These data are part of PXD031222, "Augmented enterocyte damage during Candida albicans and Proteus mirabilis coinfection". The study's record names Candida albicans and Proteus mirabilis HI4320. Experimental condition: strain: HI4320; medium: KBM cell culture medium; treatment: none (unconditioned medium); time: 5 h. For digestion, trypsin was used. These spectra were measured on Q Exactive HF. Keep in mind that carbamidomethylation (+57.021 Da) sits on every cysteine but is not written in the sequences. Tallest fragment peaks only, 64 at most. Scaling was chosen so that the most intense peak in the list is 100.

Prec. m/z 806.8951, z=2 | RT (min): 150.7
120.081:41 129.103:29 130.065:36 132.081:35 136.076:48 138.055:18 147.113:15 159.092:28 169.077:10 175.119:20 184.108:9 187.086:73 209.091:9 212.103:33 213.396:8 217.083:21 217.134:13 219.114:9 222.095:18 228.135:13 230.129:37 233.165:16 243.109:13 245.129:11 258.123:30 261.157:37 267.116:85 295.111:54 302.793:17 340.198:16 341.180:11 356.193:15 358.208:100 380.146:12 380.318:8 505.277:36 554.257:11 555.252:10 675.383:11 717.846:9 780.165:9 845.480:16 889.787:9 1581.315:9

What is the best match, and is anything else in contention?
AWSEYMGLGLFPNK
Estimated confidence: very strong, 99%

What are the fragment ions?
imm. F 120.081; y1-H2O 129.103; imm. Y 136.076; y1 147.113; imm. W 159.092; internal-GLG 228.135; a2 230.129; b2 258.123; y2 261.157; y3-H2O 340.198; y3-NH3 341.180; y3 358.208; internal-SEY 380.146; y4 505.277; y6 675.383; y8 845.480

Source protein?
D-serine deaminase activator (LysR-family transcriptional regulator) (dsdC, B4EUC2, Proteus mirabilis), residues 220 to 233.